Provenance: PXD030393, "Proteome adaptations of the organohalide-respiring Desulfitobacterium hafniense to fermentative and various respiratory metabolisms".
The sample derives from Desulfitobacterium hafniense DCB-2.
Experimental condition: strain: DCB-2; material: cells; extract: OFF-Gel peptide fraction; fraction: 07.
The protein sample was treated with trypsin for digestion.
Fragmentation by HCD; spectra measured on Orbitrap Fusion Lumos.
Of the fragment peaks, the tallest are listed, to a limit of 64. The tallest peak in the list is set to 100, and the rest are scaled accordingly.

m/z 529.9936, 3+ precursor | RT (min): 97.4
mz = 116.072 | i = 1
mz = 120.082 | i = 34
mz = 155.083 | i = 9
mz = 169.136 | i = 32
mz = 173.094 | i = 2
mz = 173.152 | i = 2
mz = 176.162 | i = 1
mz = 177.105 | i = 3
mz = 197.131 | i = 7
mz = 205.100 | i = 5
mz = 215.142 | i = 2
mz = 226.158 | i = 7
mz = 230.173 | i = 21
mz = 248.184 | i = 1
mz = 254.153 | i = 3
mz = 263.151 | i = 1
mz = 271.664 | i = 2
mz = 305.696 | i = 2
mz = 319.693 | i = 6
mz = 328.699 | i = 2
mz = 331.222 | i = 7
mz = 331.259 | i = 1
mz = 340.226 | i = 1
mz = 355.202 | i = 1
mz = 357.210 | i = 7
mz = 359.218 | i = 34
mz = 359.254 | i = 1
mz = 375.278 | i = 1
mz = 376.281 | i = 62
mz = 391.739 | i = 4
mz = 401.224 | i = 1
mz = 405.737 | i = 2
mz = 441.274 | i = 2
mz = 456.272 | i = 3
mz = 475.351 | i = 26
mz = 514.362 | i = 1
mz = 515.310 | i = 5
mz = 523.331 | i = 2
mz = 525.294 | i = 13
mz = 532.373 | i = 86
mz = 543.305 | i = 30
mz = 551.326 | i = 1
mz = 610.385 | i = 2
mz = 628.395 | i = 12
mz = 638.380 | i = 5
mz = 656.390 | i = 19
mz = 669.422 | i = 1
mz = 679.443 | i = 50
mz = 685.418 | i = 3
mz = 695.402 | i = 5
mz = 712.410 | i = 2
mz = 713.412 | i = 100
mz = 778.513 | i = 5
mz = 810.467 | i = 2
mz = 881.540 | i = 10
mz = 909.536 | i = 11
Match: (tmt)-EPSLGPVFGVK(tmt), near certain, 99%
Modified residues: a TMT 6/10/11-plex tag on the N-terminus and a TMT 6/10/11-plex tag on K11 | Molecular formula: C69[13C]8H124N14[15N]2O19 | Calculated mass: 1586.9438 Da | Error: +9.6 ppm | Share of listed intensity explained: 92% | Backbone bonds with an ion: 10 of 10 | From protein: Formate--tetrahydrofolate ligase 2 (fhs2, Q24ZZ8) | Protein positions: 97-107 | Neutral mass: 1586.959 Da | Stretches of unproven order: none
Fragment ions:
120.082 imm F
155.083 int GP
169.136 int PV-CO
177.105 int FG-CO
197.131 int PV
205.100 int FG
230.173 tag ion
254.153 int GPV
331.222 a1
340.226 y4^2
355.202 int PSLG
359.218 b1
359.254 y1-NH3
376.281 y1
401.224 int GPVF
456.272 b2
475.351 y2
514.362 y3-H2O
515.310 a3
525.294 b3-H2O
532.373 y3
543.305 b3
551.326 int PSLGPV
628.395 a4
638.380 b4-H2O
656.390 b4
679.443 y4
685.418 a5
695.402 b5-H2O
713.412 b5
778.513 y5
810.467 b6
881.540 a7
909.536 b7